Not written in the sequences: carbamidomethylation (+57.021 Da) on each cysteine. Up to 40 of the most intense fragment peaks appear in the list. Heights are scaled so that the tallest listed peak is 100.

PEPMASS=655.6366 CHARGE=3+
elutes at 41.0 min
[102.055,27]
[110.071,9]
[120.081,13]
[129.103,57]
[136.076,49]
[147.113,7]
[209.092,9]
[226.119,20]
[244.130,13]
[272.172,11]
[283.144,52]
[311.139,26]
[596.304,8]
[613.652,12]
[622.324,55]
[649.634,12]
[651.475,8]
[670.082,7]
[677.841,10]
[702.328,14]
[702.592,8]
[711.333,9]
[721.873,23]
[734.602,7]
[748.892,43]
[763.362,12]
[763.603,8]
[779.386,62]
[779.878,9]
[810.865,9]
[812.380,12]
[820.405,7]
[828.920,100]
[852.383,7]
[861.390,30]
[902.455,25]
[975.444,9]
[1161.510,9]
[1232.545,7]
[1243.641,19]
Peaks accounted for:
- 102.055: E immonium
- 129.103: y1-H2O
- 136.076: Y immonium
- 147.113: y1
- 226.119: b2-H2O
- 244.130: b2
- 596.304: y5
- 649.634: p-H2O^3+
- 711.333: y6
- 810.865: y14^2+
- 812.380: y7
- 852.383: y15-H2O^2+
- 861.390: y15^2+
- 975.444: y8
- 1161.510: y10
- 1232.545: y11
Possible identities: {"DKTMEKAGEYTDYASQK": "very high, 99%"}
Elemental formula: C83H129N21O32S
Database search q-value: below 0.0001
Precursor neutral mass: 1963.888 Da

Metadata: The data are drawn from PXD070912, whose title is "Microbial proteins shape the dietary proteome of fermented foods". Conditions of this sample: material: tempeh; extract: SDS lysate, S-Trap tryptic peptides. Digestion of the proteins employed trypsin. Precursors were fragmented using HCD; instrument: Orbitrap Exploris 480.